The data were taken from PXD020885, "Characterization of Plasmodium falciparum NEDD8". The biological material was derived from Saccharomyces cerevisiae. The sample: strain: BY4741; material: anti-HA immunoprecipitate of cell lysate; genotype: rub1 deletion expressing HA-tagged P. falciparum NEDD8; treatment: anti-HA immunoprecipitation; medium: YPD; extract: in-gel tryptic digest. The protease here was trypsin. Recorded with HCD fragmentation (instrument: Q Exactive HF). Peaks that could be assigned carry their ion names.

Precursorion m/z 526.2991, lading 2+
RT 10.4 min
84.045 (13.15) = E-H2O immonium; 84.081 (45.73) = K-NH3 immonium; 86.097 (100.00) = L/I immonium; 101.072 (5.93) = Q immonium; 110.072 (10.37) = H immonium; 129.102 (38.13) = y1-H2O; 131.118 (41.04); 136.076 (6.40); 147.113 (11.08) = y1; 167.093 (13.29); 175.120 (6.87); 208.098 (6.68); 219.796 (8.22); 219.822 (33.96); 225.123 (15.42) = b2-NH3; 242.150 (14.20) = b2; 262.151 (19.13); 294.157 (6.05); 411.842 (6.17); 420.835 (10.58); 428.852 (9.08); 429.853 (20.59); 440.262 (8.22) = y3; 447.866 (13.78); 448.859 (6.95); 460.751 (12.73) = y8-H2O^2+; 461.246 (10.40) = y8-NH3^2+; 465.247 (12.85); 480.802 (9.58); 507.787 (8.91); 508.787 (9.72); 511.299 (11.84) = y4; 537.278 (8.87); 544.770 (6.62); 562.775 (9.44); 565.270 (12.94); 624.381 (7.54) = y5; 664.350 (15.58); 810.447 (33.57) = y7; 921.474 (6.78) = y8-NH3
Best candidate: LQGEIAH[+57.0215]VK
Assignment confidence: 0.75
Precursor neutral mass: 1050.584 Da